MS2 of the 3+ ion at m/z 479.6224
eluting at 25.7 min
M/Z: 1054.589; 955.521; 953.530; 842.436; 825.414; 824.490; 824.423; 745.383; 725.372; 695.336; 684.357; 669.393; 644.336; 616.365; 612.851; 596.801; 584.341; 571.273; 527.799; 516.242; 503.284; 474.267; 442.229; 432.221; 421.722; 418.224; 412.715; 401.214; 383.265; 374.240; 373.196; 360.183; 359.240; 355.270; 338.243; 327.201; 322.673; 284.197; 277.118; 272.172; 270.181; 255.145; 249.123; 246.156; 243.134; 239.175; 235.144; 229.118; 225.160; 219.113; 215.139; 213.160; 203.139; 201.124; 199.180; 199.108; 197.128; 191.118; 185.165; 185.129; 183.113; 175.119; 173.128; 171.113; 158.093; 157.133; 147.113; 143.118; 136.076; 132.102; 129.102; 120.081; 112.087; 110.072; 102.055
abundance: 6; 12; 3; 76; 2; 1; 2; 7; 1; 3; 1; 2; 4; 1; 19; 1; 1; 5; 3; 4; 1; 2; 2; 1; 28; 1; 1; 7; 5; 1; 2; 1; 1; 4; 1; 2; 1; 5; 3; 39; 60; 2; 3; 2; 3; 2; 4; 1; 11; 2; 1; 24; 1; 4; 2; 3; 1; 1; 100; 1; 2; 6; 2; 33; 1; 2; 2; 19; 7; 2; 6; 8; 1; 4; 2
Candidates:
  VIGIVLPTKDEPR (prob. 99%)
Formula: C65H113N17O19 | Theoretical neutral mass: 1435.8399 Da | Precursor mass error: +3.8 ppm | Intensity explained: 83% | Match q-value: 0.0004 | Neutral mass: 1435.845 Da
Ion assignments:
E immonium 102.055
R-NH3 immonium 112.087
int. IG-CO 143.118
y1-NH3 158.093
int. IG 171.113
y1 175.119
a2 185.165
int. PT 199.108
b2 213.160
y2-NH3 255.145
b3 270.181
y2 272.172
int. IGI 284.197
y5++ 322.673
int. PTK 327.201
a4 355.270
y6++ 373.196
b4 383.265
y3 401.214
y7-H2O++ 412.715
y7++ 421.722
int. PTKD 442.229
y4 516.242
y9++ 527.799
int. PTKDE 571.273
y10++ 584.341
y11++ 612.851
y5 644.336
y12++ 669.393
y6 745.383
y7-H2O 824.423
y7-NH3 825.414
y7 842.436
y8 955.521
y9 1054.589

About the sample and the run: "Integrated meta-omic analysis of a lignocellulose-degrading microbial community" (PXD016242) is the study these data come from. Experimental condition: organism: SEM1b microbial consortium (Ruminiclostridium thermocellum, Coprothermobacter proteolyticus, Methanothermobacter thermautotrophicus and others); material: cells from culture; medium: spruce cellulose medium; time: 38 h. Digestion: trypsin. Instrument: Q Exactive, HCD.